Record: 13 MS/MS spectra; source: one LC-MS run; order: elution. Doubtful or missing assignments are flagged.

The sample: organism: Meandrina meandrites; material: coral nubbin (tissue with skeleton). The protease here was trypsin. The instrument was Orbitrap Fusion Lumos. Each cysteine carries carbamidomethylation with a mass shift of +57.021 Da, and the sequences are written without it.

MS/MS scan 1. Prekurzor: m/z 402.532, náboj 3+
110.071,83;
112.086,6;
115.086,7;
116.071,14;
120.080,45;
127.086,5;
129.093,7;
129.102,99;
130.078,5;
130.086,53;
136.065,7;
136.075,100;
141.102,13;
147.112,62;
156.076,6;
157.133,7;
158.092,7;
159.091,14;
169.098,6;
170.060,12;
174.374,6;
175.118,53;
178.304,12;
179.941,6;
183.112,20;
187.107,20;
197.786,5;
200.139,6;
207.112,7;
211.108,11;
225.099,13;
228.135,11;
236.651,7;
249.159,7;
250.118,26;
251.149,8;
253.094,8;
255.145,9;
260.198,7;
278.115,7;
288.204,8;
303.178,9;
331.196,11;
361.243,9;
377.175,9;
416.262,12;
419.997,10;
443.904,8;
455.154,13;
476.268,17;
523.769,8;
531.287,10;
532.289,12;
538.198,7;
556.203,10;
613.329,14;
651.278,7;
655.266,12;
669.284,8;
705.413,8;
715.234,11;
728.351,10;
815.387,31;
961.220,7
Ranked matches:
  LNYSDHDTIK: 99%
Chemical formula: C52H80N14O19
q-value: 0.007
Order not shown by the fragments: L1-N2
Fragment matches:
147.112	y1
260.198	y2
361.243	y3
476.268	y4
613.329	y5
728.351	y6
815.387	y7
228.135	b2
129.102	y1-H2O
130.086	y1-NH3
211.108	b2-NH3
200.139	a2
110.071	Imm-H
136.075	Imm-Y

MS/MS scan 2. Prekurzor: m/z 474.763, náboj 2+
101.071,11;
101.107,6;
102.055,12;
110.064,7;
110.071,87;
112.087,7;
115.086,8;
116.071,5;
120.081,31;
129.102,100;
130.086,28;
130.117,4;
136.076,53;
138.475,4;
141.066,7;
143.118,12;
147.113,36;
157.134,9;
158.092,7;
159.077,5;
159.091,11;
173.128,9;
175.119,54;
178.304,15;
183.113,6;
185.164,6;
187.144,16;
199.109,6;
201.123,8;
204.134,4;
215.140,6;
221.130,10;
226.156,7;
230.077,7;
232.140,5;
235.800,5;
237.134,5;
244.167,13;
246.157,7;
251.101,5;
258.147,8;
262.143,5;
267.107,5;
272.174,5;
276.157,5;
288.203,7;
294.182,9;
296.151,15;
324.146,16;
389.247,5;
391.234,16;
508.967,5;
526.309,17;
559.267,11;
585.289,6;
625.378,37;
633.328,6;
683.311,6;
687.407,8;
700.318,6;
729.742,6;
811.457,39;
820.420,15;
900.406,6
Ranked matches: none found

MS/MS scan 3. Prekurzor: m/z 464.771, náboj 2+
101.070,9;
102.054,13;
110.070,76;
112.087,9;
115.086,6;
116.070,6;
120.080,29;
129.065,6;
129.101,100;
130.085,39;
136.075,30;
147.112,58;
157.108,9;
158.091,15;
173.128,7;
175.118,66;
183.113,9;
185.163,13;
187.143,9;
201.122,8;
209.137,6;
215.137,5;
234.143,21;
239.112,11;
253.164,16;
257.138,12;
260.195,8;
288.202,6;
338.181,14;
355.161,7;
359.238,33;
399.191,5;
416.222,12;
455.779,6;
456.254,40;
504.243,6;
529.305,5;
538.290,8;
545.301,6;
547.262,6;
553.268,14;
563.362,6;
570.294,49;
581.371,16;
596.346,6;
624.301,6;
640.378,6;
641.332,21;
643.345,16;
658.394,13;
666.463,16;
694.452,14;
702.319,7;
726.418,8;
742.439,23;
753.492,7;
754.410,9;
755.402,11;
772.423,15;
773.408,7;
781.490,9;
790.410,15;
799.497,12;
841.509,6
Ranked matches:
  RNLADALR: 95%
Chemical formula: C38H69N15O12
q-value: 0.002
Order not shown by the fragments: N2-L3, A4-D5
Fragment matches:
175.118	y1
288.202	y2
359.238	y3
545.301	y5
772.423	y7
570.294	b5
641.332	b6
754.410	b7
157.108	y1-H2O
158.091	y1-NH3
640.378	y6-H2O
755.402	y7-NH3
553.268	b5-NH3
624.301	b6-NH3
726.418	a7
456.254	precursor-NH3 2+
112.087	Imm-R-NH3

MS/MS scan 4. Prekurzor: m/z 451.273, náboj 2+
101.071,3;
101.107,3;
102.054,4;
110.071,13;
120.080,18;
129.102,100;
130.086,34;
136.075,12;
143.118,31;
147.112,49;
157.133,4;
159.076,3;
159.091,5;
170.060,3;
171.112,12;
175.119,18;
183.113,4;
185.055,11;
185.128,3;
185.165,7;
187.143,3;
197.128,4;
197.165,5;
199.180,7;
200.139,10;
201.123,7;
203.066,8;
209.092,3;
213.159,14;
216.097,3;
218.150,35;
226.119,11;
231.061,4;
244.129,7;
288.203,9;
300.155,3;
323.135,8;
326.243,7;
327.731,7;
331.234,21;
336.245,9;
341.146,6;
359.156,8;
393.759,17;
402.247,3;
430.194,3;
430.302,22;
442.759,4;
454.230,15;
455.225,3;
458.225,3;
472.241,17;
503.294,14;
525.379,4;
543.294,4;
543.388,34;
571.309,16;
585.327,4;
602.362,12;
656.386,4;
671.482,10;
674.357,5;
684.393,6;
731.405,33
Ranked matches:
  VSGDLVALK: 50%
  VSGDLVLAK: 10%
  another sequence or form: 40%
Fragment matches (top candidate):
147.112	y1
331.234	y3
430.302	y4
543.388	y5
244.129	b3
359.156	b4
472.241	b5
571.309	b6
129.102	y1-H2O
130.086	y1-NH3
226.119	b3-H2O
341.146	b4-H2O
454.230	b5-H2O
442.759	precursor-NH3 2+
101.107	Imm-K

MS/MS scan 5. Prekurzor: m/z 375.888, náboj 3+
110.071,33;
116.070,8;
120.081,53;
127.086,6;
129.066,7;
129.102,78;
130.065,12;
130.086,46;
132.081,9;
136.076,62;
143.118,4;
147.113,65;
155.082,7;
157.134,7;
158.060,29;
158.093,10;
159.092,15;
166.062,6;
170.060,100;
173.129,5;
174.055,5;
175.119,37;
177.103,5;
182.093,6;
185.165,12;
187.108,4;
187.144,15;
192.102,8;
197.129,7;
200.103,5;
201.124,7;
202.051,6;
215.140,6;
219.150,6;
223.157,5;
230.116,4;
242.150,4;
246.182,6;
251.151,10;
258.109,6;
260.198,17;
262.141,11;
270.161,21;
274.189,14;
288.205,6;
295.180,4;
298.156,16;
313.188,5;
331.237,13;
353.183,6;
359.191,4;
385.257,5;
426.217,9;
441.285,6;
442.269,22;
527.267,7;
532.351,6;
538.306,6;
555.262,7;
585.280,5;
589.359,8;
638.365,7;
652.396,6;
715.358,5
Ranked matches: unassigned

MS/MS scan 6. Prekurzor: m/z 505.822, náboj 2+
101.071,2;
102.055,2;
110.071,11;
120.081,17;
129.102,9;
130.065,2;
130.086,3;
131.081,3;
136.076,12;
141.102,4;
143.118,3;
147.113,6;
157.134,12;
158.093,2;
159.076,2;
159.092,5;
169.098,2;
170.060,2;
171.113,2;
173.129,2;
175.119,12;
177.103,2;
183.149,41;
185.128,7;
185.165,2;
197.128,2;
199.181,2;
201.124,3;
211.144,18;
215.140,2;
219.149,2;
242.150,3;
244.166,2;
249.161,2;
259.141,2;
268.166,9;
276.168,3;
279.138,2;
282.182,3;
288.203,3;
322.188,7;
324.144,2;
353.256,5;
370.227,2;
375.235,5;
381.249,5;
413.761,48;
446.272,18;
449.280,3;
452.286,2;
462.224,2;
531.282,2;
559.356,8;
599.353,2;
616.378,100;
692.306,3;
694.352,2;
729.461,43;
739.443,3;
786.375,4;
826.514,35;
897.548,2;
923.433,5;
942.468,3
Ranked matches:
  LAPLGALLSR: 90%
Chemical formula: C46H83N13O12
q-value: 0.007
Order not shown by the fragments: A6-L7, L8-S9
Fragment matches:
175.119	y1
375.235	y3
559.356	y5
616.378	y6
729.461	y7
826.514	y8
413.761	y8 2+
897.548	y9
449.280	y9 2+
185.128	b2
282.182	b3
452.286	b5
158.093	y1-NH3
599.353	y6-NH3
157.134	a2
141.102	int. AP-CO
143.118	int. LG-CO
169.098	int. AP
171.113	int. LG
173.129	int. LS-CO
183.149	int. PL-CO
201.124	int. LS
211.144	int. PL
242.150	int. LGA
268.166	int. PLG

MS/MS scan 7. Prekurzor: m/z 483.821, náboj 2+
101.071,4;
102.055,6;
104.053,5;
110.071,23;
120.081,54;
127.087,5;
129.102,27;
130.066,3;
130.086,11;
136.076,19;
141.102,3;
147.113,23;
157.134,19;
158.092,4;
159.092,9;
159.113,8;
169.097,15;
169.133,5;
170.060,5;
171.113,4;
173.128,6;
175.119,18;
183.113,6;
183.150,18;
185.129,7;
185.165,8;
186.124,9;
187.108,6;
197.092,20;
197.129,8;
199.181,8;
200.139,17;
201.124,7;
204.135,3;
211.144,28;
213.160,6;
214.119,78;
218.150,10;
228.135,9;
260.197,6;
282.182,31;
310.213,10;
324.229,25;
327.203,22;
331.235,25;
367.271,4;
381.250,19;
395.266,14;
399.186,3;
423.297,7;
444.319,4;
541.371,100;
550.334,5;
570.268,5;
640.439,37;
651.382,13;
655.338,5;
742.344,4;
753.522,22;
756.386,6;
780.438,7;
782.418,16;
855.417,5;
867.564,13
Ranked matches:
  VNIVPILAK: 95%
Chemical formula: C46H83N11O11
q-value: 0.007
Order not shown by the fragments: none
Fragment matches:
147.113	y1
218.150	y2
331.235	y3
444.319	y4
541.371	y5
640.439	y6
753.522	y7
867.564	y8
214.119	b2
327.203	b3
129.102	y1-H2O
130.086	y1-NH3
200.139	y2-H2O
201.124	y2-NH3
197.092	b2-NH3
186.124	a2
157.134	int. LA-CO
169.133	int. VP-CO
183.150	int. PI-CO
185.129	int. LA
185.165	int. IV-CO
197.129	int. VP
211.144	int. PI
213.160	int. IV
228.135	int. NI
310.213	int. IVP
324.229	int. PIL
395.266	int. PILA
423.297	int. IVPI

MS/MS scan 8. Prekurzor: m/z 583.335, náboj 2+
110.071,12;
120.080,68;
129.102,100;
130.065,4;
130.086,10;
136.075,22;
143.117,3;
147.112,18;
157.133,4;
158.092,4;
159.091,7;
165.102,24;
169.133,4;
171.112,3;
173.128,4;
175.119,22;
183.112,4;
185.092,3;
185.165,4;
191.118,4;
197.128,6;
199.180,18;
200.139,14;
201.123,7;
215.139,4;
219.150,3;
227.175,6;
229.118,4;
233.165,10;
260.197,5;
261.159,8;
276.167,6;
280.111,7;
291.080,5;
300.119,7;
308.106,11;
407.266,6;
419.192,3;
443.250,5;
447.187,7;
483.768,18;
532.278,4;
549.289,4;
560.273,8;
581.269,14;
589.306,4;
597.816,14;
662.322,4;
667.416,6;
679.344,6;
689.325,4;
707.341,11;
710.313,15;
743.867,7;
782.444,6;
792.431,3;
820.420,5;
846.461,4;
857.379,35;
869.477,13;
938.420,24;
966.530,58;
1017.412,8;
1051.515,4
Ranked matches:
  AKPSDFLFLK: 98%
Chemical formula: C57H88N12O14
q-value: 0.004
Order not shown by the fragments: A1-K2, F6-L7
Fragment matches:
147.112	y1
260.197	y2
407.266	y3
667.416	y5
782.444	y6
869.477	y7
966.530	y8
483.768	y8 2+
200.139	b2
129.102	y1-H2O
130.086	y1-NH3
183.112	b2-NH3
300.119	int. PSD
447.187	int. PSDF
560.273	int. PSDFL
707.341	int. PSDFLF
120.080	Imm-F

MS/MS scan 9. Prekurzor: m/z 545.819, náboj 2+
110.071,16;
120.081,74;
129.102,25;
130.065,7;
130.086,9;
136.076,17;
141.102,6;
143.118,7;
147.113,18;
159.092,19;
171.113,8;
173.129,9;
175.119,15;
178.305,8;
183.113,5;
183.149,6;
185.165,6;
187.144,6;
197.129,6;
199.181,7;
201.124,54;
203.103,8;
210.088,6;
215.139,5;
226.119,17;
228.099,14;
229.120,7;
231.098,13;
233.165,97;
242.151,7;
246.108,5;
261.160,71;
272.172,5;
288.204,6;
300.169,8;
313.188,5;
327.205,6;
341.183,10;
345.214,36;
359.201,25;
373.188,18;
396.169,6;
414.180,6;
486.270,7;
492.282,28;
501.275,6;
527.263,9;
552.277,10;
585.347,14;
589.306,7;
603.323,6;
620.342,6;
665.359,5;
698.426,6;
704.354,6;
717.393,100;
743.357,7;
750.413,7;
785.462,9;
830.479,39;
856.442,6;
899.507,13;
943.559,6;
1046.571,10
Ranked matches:
  FLLPQFPTK: 98%
Chemical formula: C55H83N11O12
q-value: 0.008
Order not shown by the fragments: P7-T8
Fragment matches:
147.113	y1
345.214	y3
492.282	y4
620.342	y5
717.393	y6
359.201	y6 2+
830.479	y7
943.559	y8
261.160	b2
129.102	y1-H2O
130.086	y1-NH3
327.205	y3-H2O
233.165	a2
226.119	int. PQ
373.188	int. PQF
486.270	int. LPQF
120.081	Imm-F
Another precursor seems to contribute: DLTEMFNSLGRPQK, 3+, precursor 545.95. Ions: b2 229.120, y5 585.347, y7 785.462, y8 899.507, y9 1046.571

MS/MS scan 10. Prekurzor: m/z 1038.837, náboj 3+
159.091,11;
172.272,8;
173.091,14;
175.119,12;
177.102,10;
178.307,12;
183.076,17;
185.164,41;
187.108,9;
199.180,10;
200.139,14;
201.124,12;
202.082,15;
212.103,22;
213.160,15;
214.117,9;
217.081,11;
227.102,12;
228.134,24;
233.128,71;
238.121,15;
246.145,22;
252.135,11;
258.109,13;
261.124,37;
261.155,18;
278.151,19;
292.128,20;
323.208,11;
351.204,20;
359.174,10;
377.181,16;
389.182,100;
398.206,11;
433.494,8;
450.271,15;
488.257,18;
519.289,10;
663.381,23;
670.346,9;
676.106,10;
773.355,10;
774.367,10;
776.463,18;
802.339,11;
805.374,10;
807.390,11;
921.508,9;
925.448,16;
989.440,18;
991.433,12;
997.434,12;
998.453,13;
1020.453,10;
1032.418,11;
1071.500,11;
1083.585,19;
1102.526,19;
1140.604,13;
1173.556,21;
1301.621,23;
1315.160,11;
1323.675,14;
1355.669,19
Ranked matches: no confident match

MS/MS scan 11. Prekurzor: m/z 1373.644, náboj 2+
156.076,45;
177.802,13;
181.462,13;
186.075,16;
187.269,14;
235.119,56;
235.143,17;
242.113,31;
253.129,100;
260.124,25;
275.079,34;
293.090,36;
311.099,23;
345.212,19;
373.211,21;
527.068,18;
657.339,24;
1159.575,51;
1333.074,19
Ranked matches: no confident match

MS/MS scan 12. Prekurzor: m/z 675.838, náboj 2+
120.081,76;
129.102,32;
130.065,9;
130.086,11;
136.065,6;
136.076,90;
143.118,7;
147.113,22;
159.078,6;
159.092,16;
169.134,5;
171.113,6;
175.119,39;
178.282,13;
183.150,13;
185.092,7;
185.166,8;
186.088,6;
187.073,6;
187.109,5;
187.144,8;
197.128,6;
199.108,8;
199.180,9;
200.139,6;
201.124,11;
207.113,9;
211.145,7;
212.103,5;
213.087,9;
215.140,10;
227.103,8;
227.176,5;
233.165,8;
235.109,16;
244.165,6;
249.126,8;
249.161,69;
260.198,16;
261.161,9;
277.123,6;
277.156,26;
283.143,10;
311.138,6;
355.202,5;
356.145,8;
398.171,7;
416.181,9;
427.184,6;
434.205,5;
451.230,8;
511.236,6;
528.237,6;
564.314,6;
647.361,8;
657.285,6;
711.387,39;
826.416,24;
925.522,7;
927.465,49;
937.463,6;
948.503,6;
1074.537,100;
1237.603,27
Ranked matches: unassigned

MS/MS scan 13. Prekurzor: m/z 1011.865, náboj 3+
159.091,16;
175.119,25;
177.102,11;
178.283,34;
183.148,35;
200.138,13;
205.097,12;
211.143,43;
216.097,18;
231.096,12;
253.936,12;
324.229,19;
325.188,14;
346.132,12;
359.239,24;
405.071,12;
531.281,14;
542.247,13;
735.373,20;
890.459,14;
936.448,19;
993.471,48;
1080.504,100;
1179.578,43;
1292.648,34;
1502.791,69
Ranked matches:
  TEGFGLTALEALSAGLPILVSGNSGFGDALR: 90%
Chemical formula: C135H217N35O44
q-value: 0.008
Order not shown by the fragments: T1-E2, G3-L9, E10-L16, P17-I18, N23-S24, G25-F26, G27-D28, A29-L30
Fragment matches:
175.119	y1
359.239	y3
531.281	y5
735.373	y7
936.448	y9
993.471	y10
1080.504	y11
1179.578	y12
1292.648	y13
1502.791	y15
231.096	b2
890.459	b9
177.102	int. GF-CO
183.148	int. LP-CO
205.097	int. GF
211.143	int. LP
216.097	int. SAG
324.229	int. LPI
346.132	int. SGNS